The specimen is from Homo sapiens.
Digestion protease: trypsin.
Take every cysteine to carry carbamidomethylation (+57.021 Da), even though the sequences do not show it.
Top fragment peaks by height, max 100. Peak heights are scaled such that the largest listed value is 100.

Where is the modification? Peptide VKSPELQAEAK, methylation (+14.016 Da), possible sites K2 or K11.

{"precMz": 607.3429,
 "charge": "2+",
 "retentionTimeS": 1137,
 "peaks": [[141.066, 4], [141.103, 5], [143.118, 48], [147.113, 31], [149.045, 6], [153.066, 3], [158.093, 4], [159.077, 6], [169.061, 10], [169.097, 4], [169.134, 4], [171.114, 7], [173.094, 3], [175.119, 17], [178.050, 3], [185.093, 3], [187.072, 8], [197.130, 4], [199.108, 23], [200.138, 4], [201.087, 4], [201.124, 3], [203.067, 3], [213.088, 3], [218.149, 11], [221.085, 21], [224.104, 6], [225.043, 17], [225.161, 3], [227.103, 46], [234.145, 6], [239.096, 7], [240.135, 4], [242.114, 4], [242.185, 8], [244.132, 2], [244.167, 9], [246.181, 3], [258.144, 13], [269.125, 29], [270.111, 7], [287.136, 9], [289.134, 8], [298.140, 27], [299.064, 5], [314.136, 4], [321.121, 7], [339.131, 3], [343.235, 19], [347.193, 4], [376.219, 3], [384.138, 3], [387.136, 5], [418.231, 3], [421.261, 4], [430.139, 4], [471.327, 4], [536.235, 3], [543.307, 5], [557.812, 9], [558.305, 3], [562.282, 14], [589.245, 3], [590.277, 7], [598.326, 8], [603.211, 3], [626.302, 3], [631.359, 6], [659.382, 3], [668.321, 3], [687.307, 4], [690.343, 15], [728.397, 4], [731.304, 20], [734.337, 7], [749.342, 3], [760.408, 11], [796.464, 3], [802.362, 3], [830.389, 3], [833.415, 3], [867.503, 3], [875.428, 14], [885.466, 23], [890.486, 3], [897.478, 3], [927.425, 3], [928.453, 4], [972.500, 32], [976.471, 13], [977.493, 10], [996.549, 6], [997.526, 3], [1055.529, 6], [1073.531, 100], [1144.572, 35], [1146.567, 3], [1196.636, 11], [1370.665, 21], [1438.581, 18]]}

For y1 at 147.113, y8 at 885.466 and y9 at 972.500, K2 gives a match and placement on K11 gives none. The site is K2, and the peptide is written VK(me)SPELQAEAK.

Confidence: fairly high, 90%
What each peak is: 147.113 [y1], 200.138 [y2-H2O], 201.124 [y2-NH3], 218.149 [y2], 225.161 [b2-NH3], 242.185 [b2], 347.193 [y3], 418.231 [y4], 557.812 [y10 2+], 598.326 [precursor-H2O 2+], 659.382 [y6], 796.464 [b7], 867.503 [b8], 885.466 [y8], 972.500 [y9], 996.549 [b9]